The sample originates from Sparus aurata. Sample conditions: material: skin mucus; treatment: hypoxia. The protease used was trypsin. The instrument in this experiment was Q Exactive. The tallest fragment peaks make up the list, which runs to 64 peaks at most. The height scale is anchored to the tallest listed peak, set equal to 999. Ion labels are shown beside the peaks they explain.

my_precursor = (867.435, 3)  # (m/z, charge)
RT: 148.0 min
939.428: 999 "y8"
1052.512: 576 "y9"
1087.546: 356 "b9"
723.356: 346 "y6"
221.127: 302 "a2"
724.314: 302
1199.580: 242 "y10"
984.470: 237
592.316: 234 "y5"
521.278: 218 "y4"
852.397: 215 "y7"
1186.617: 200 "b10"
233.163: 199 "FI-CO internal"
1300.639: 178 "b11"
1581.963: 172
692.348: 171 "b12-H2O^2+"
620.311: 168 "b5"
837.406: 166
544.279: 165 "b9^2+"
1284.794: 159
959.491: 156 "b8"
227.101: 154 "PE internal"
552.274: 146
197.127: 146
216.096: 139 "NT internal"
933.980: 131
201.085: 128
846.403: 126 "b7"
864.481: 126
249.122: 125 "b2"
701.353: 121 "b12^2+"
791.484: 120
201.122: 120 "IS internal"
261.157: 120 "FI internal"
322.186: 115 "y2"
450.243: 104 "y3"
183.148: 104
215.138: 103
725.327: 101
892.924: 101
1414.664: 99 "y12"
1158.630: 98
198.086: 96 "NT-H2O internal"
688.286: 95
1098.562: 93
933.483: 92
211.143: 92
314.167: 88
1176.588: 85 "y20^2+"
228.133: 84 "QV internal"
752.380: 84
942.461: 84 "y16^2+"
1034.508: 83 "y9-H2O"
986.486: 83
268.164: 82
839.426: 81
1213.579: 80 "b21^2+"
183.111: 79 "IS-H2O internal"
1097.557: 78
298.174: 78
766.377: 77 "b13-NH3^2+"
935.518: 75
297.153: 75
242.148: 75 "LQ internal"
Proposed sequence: TFNTRPELQVNTFISEMAAQFR
Confidence: almost certain, 99%
Formula: C115H178N32O35S
Intensity explained: 66%
Bonds covered: 18 of 21
Observed mass: 2599.283 Da
Order taken from the database: T1-F2, N3-R5